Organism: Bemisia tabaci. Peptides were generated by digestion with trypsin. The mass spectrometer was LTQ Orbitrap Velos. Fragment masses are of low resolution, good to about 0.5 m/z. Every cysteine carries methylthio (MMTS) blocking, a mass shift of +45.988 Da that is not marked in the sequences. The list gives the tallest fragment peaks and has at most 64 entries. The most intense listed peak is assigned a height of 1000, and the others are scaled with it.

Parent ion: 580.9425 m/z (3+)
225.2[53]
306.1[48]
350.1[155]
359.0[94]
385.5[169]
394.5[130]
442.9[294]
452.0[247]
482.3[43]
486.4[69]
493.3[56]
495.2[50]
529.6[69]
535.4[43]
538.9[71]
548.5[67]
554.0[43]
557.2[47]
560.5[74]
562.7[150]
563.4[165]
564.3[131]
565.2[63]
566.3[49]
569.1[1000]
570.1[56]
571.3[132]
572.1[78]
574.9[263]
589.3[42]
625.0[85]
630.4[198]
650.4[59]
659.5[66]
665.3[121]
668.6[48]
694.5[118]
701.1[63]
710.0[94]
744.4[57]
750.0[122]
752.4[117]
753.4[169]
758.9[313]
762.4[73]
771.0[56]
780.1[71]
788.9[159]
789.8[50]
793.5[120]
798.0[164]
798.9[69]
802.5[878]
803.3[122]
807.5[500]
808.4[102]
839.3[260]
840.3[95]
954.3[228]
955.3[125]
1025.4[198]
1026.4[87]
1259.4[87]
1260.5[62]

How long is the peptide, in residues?
Its length is 17 residues.

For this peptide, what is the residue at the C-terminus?
K = lysine.

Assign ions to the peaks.
802.5 -> y16++ | 758.9 -> y15++ | 574.9 -> parent-H2O+++ | 839.3 -> y9 | 452.0 -> b8++ | 954.3 -> y10 | 630.4 -> y13++ | 1025.4 -> y11 | 753.4 -> b15-H2O++ | 798.0 -> b16++ | 788.9 -> b16-H2O++ | 564.3 -> y6 | 955.3 -> y10 isotope | 750.0 -> y15-H2O++ | 665.3 -> y7 | 793.5 -> y16-H2O++ | 694.5 -> y14++ | 752.4 -> y8 | 840.3 -> y9 isotope | 1026.4 -> y11 isotope | 625.0 -> b12++ | 762.4 -> b15++ | 538.9 -> b10++ | 565.2 -> y6 isotope | 493.3 -> y5 | 225.2 -> b2 | 495.2 -> b9++ | 589.3 -> b11++

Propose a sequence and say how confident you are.
#1 HSEKPHADSSTASTSAK, almost certain

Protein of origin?
Uncharacterized protein (BEMITA_LOCUS5777, A0A9P0A958), residues 767 to 783.

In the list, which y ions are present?
y5, y6, y7, y8, y9, y10, y11, y13, y14, y15 and y16.